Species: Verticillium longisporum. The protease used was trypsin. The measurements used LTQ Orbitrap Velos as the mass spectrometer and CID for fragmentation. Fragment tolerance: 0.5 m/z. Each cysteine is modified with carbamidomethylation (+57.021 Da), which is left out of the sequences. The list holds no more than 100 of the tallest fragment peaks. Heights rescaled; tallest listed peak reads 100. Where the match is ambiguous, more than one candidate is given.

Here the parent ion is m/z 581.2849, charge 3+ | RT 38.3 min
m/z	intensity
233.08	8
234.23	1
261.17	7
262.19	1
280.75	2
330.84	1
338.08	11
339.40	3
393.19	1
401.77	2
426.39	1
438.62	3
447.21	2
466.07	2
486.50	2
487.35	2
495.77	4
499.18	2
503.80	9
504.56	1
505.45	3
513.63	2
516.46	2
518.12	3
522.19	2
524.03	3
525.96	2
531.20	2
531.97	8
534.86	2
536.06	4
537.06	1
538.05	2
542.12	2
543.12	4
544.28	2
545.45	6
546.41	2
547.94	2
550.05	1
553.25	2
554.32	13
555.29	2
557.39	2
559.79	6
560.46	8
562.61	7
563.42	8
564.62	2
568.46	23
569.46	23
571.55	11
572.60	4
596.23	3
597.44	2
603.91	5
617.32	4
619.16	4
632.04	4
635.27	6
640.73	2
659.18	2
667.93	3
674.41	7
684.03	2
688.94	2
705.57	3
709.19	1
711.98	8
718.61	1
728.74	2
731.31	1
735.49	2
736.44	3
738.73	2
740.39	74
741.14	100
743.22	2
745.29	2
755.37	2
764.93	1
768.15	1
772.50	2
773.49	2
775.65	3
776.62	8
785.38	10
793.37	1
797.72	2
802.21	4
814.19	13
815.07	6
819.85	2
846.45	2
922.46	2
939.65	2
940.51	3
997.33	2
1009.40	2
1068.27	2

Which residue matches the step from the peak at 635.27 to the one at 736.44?
For a gap of 101.17, the match is threonine (T), with residue mass 101.05.

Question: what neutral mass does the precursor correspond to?
The neutral mass is 1740.833 Da, from (m/z − 1.00728) × 3.

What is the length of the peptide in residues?
Length: 17 residues.

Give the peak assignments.
560.46 → y5
674.41 → y6 +N
338.08 → y6 2+
745.29 → y7 +A
503.80 → y10 2+ +GFG
554.32 → y11 2+ +T
603.91 → y12 2+ +V
711.98 → y14 2+ +SE
635.27 → b6
736.44 → b7 +T
940.51 → b9 +GF
997.33 → b10 +G
617.32 → b6-H2O
785.38 → y15 2+ or y8-NH3

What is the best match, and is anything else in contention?
ATFSEVTGFGANPTNTK
Confidence: 99%
Other contenders: none close

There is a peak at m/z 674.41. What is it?
m/z 674.41 is assigned as y6, that is, the last 6 residues (NPTNTK), charge 1+.